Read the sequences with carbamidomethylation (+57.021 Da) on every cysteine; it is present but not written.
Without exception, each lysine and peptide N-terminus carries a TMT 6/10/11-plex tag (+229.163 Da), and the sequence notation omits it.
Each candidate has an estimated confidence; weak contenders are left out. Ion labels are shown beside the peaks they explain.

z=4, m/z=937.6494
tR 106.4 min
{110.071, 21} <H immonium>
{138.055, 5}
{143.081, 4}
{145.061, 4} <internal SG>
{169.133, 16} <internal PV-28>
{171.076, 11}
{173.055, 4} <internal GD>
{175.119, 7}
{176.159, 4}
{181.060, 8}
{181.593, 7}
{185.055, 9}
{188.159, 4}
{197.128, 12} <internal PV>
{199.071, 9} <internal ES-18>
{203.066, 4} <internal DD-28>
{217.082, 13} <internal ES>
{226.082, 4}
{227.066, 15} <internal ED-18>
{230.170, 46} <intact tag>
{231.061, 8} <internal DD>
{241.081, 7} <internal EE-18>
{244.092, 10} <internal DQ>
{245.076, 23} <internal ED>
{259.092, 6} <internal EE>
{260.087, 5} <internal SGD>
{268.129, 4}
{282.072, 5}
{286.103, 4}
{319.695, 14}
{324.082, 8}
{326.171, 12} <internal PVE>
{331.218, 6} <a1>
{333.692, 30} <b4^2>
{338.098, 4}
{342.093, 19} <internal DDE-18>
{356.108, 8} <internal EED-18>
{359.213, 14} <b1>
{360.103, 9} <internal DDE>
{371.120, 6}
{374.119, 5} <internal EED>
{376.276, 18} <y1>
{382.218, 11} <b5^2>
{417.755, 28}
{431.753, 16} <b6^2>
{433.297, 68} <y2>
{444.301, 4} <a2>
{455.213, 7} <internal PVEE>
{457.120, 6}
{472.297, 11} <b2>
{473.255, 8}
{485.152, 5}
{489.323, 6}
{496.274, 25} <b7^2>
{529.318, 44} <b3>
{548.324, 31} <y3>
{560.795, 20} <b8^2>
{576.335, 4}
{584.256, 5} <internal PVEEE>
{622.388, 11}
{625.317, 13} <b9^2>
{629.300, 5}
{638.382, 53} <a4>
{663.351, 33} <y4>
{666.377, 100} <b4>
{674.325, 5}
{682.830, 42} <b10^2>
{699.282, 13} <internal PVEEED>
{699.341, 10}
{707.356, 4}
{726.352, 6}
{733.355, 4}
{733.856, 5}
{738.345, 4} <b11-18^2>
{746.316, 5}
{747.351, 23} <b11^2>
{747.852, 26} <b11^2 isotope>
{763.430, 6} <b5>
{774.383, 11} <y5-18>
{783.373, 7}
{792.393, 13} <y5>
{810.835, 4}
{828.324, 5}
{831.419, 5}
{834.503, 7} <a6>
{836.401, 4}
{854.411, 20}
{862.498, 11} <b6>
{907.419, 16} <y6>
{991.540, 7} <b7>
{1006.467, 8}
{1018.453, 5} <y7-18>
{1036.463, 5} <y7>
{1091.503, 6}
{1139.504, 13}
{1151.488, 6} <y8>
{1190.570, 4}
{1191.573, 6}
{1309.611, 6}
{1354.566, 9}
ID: ELGHPVEEEDELESGDQDDEDDEDEDDGK
Reliability: almost certain
Also possible: none in contention
Formula: C145[13C]8H229N35[15N]2O72 | Mass error: +2.1 ppm | Share of listed intensity explained: 75% | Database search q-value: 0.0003 | Observed mass: 3746.568 Da | Order not fixed by the main ion series: L12-D21

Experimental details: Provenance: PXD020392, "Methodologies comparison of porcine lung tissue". The sample was taken from Sus scrofa domesticus. Conditions of this sample: material: lung tissue; tmt mix: control and hydrogen sulfide inhalation lung samples; fraction: fraction 4. Digestion of the proteins employed trypsin. Mass spectrometer Orbitrap Fusion Lumos, fragmentation HCD.